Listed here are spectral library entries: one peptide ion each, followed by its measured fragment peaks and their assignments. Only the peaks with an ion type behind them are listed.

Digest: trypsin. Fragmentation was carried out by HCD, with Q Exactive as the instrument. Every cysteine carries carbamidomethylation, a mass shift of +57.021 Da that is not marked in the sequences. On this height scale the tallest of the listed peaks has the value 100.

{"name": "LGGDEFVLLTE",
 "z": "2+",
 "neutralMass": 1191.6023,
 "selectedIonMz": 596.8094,
 "mz": [84.045,86.097,102.056,120.081,130.050,143.118,148.060,171.113,187.144,197.128,199.180,213.159,215.139,227.175,228.134,231.097,245.077,247.143,249.108,277.117,328.223,343.162,344.180,358.176,360.227,362.191,376.186,457.263,472.204,475.275,619.267,690.341,700.327,718.341,803.427,813.408,831.425,944.503,1061.513],
 "rel": [12,98,12,19,12,4,58,9,7,6,5,4,16,6,4,14,2,4,100,2,3,8,8,2,2,6,3,9,4,4,7,7,6,23,5,7,19,2,4],
 "ion": ["immonium E-H2O","immonium L/I","immonium E","immonium F","y1-H2O","a2","y1","b2","int. LT-CO","int. LT-H2O","int. LL-CO","int. VL","int. LT","int. LL","b3","y2-H2O","int. DE","int. FV","y2","int. EF","int. LLT","b4","y3-H2O","int. EFV-H2O","int. FVL","y3","int. EFV","y4-H2O","b5","y4","b6","a7","b7-H2O","b7","a8","b8-H2O","b8","b9","y10-H2O"]}
Assignment confidence: 0.99

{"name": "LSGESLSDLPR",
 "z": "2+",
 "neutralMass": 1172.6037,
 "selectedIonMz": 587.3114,
 "mz": [84.045,86.097,102.055,158.092,173.128,175.119,183.113,201.123,240.134,258.144,272.171,274.102,330.166,385.255,387.184,700.399,787.429,973.496,1060.525],
 "rel": [9,100,9,4,16,11,5,36,6,8,5,5,9,6,3,7,15,15,9],
 "ion": ["immonium E-H2O","immonium L/I","immonium E","y1-NH3","a2","y1","b2-H2O","b2","b3-H2O","b3","y2","int. SGE","int. ESL","y3","b4","y6","y7","y9","y10"]}
Assignment confidence: 0.99

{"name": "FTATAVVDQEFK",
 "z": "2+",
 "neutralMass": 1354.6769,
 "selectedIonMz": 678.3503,
 "mz": [101.071,102.055,120.081,129.102,130.086,143.118,145.097,147.113,155.081,171.112,173.092,221.128,231.113,244.092,249.123,272.161,294.182,302.149,403.197,551.283,666.307,669.336,765.384,864.446,935.481,1036.532,1107.567],
 "rel": [20,17,100,38,15,21,12,28,17,16,24,55,56,15,36,13,14,42,11,17,28,12,67,47,38,31,39],
 "ion": ["immonium Q","immonium E","immonium F","y1-H2O","y1-NH3","int. AV-CO","int. TA-CO","y1","int. TA-H2O","int. AV","int. TA","a2","b2-H2O","int. DQ","b2","int. TAV","y2","b3-H2O","b4-H2O","y4","y5","parent-H2O++","y6","y7","y8","y9","y10"]}
Assignment confidence: 0.90

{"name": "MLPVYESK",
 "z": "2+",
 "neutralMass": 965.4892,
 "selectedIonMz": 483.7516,
 "mz": [70.066,72.082,84.045,84.081,86.097,102.055,104.053,129.102,130.086,136.076,147.113,169.133,197.128,216.133,217.137,234.144,245.132,293.112,345.178,360.191,361.689,363.188,380.143,526.251,576.264,625.317,722.370,835.459],
 "rel": [35,13,2,11,42,2,18,20,7,6,12,26,17,2,100,19,17,5,2,8,51,7,2,28,3,11,59,2],
 "ion": ["immonium P","immonium V","immonium E-H2O","immonium K-NH3","immonium L/I","immonium E","immonium M","y1-H2O","y1-NH3","immonium Y","y1","int. PV-CO","int. PV","y2-H2O","a2","y2","b2","int. YE","y3-H2O","int. PVY","y6++","y3","int. YES","y4","int. PVYES","y5","y6","y7"]}
Assignment confidence: 0.99

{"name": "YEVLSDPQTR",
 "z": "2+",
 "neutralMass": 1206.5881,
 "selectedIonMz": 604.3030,
 "mz": [84.045,86.097,101.071,102.055,136.075,158.092,175.119,259.139,265.118,276.166,293.112,392.181,501.277,703.340,816.416,915.489],
 "rel": [14,84,14,13,64,14,100,56,27,9,53,14,46,24,17,19],
 "ion": ["immonium E-H2O","immonium L/I","immonium Q","immonium E","immonium Y","y1-NH3","y1","y2-NH3","a2","y2","b2","b3","y4","y6","y7","y8"]}
Assignment confidence: 0.99